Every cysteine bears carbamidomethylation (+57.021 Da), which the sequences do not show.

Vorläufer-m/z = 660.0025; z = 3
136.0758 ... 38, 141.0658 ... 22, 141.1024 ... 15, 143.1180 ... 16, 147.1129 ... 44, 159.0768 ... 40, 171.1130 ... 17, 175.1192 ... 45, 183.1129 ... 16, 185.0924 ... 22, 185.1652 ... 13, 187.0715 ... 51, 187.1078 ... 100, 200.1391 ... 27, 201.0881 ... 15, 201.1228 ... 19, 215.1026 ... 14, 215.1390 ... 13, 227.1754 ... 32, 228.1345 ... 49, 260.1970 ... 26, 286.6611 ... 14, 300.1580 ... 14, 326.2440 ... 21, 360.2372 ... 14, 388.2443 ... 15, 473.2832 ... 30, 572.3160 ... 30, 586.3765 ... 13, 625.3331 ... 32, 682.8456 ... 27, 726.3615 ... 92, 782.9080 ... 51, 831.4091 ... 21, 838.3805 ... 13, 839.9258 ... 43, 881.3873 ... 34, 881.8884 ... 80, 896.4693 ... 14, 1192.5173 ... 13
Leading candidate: GELNLSDEQVREYGQLK - almost certain
Mods: none; Formula: C84H136N24O31; Monoisotopic mass: 1976.9803 Da; Precursor mass error: +2.7 ppm; Explained intensity: 50%; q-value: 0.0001; Taxon: Caenorhabditis elegans; Precursor neutral mass: 1976.986 Da
Interpreted peaks: {"136.08": "imm Y", "147.11": "y1", "159.08": "a2", "183.11": "int LS-H2O", "187.07": "b2", "200.14": "int LN-CO", "201.12": "int LS", "228.13": "int LN", "260.20": "y2", "300.16": "b3", "625.33": "y10++", "682.85": "y11++", "726.36": "y12++", "782.91": "y13++", "831.41": "y14-NH3++", "839.93": "y14++", "896.47": "y15++"}

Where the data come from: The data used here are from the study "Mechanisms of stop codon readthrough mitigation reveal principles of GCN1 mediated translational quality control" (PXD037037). Organisms in this study: Caenorhabditis elegans and Homo sapiens. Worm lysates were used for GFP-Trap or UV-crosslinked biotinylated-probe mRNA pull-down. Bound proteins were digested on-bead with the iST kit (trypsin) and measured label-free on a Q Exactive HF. Digested with trypsin. Data were collected with HCD fragmentation on Q Exactive HF.